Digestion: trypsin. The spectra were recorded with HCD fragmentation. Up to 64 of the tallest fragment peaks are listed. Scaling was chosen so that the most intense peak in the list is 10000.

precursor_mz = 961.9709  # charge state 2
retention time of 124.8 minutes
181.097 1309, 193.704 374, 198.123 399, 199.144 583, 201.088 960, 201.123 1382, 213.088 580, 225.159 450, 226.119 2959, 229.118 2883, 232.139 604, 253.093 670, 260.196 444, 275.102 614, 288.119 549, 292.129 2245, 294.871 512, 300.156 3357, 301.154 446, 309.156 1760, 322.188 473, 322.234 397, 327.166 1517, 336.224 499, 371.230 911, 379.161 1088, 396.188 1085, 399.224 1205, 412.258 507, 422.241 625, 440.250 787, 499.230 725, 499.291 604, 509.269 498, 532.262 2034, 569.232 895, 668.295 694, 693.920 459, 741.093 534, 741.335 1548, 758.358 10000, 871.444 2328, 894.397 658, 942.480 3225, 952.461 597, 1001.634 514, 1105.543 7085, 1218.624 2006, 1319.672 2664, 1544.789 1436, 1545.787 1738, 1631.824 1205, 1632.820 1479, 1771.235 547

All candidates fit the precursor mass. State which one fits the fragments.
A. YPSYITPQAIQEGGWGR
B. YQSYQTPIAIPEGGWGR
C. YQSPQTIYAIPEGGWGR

C fits best. Match counts for b and y ions: 2 for A, 9 for B and 12 for C.

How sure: high
Assigned peaks: {"232.139": "y2", "532.262": "y5", "758.358": "y7", "871.444": "y8", "942.480": "y9", "1105.543": "y10", "1218.624": "y11", "1319.672": "y12", "1544.789": "y14", "1631.824": "y15", "292.129": "b2", "379.161": "b3", "741.335": "y7-NH3", "275.102": "b2-NH3", "198.123": "internal PQ-CO", "226.119": "internal PQ", "309.156": "internal PQT-H2O", "327.166": "internal PQT", "440.250": "internal PQTI", "1545.787": "y14 M+1", "1632.820": "y15 M+1"}